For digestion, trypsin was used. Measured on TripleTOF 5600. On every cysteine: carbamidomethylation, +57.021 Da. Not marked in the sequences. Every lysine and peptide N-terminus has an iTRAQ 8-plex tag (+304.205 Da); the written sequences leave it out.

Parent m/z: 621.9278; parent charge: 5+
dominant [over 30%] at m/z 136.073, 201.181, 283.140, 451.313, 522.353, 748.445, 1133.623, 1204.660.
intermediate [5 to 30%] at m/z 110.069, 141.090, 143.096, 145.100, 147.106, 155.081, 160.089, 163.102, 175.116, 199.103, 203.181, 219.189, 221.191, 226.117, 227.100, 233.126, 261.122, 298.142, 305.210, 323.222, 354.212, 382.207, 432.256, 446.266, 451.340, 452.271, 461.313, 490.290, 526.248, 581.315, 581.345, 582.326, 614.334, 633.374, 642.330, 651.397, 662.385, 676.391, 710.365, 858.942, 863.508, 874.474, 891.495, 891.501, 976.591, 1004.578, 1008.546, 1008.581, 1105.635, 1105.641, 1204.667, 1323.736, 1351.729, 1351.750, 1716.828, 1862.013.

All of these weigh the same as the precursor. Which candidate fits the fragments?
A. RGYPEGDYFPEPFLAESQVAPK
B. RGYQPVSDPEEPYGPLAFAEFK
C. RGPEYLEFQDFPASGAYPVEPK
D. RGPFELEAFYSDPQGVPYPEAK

Choice D (RGPFELEAFYSDPQGVPYPEAK).

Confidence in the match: 99%
Fragment ions: 136.07: immonium Y, 155.08: internal GP, 226.12: internal PQ, 227.10: internal PE, 233.13: internal PY-CO, 261.12: internal PY, 283.14: internal PQG, 305.21: tag ion, 382.21: internal PQGV, 451.31: y1+, 461.31: b1+, 522.35: y2+, 651.40: y3+, 748.45: y4+, 858.94: b12++, 863.51: a5+, 874.47: b5-NH3+, 891.50: b5+, 976.59: a6+, 1004.58: b6+, 1008.58: y6+, 1105.64: a7+, 1133.62: b7+, 1204.66: b8+, 1323.74: a9+, 1351.73: b9+, 1716.83: b12+